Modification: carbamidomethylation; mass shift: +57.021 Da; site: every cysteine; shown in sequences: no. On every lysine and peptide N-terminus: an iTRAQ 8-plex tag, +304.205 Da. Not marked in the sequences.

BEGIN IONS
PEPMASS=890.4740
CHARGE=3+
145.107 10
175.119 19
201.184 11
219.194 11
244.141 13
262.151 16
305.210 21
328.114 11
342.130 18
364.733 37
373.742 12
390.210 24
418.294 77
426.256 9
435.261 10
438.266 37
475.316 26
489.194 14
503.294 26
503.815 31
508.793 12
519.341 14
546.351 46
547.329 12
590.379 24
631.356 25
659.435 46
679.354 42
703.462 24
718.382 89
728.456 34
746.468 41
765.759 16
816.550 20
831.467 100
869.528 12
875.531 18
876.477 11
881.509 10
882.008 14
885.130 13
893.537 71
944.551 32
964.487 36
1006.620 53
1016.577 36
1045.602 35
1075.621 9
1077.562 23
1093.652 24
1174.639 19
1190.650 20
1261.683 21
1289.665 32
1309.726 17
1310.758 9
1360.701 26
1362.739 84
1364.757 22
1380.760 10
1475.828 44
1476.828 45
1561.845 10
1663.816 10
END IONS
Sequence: GIAISFISSEADQ(deam)TILSQIQSR [98%]
Mods: deamidation on Q13; Explained intensity: 55%; Cleavages seen: 19 of 21; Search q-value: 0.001; From protein: RNA helicase (helicase_5, B7GEM2); Species: Phaeodactylum tricornutum; Residues the ladder does not order: G1-I2, S9-E10
Ion assignments: 175.119 is y1 | 244.141 is y2-H2O | 262.151 is y2 | 305.210 is intact tag | 390.210 is y3 | 475.316 is b2 | 503.294 is y4 | 546.351 is b3 | 631.356 is y5 | 659.435 is b4 | 718.382 is y6 | 728.456 is b5-H2O | 746.468 is b5 | 831.467 is y7 | 875.531 is b6-H2O | 893.537 is b6 | 944.551 is y8 | 1006.620 is b7 | 1045.602 is y9 | 1093.652 is b8 | 1174.639 is y10 | 1289.665 is y11 | 1309.726 is b10 | 1360.701 is y12 | 1362.739 is b11-H2O | 1380.760 is b11 | 1663.816 is y15

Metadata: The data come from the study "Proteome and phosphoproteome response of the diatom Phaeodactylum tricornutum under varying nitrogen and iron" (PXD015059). Sample organism: Phaeodactylum tricornutum. Recorded for this sample: material: cells. Digestion of the proteins employed trypsin. Instrument for these spectra: LTQ Orbitrap Velos.